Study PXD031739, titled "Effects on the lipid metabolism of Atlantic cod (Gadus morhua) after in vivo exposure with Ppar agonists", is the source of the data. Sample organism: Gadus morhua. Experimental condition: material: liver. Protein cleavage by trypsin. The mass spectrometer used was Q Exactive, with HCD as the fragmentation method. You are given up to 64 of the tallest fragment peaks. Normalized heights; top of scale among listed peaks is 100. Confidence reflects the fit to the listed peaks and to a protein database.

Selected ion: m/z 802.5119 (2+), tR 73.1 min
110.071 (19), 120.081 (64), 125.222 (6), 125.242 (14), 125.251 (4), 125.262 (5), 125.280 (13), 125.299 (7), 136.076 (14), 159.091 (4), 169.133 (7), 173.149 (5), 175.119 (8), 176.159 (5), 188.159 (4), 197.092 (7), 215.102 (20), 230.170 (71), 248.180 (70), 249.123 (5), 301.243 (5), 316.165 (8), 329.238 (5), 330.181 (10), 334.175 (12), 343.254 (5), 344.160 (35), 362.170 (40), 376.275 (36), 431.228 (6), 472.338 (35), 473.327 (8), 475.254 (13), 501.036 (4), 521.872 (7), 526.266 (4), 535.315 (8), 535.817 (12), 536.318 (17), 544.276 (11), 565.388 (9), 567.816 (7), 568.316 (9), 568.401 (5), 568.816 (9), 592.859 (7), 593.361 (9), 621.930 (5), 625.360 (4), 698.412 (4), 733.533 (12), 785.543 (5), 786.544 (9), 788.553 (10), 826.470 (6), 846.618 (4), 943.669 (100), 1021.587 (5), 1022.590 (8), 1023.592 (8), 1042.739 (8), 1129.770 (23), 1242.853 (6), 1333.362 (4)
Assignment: [Acetyl]-ATFISVPLK[TMT6plex]K[TMT6plex] (99%)
Chemical formula: C71[13C]8H132N14[15N]2O18 | Calculated mass: 1603.0115 Da | Precursor error: -1.4 ppm | Backbone bonds with an ion: 8 of 9 | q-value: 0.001 | Residues the ladder does not order: A1-T2
Peak labels:
ion	m/z
y4+	943.669
whole tag	230.170
imm(F)	120.081
b3+	362.170
y1+	376.275
b3-H2O+	344.160
y6+	1129.770
b2+	215.102
b4+	475.254
y2+	733.533
a3+	334.175
b5-H2O+	544.276
y6++	565.388
y5+	1042.739
b2-H2O+	197.092
y5++	521.872
y7+	1242.853
int. PLK[TMT6plex]	568.401
int. TF	249.123
y7++	621.930
y3+	846.618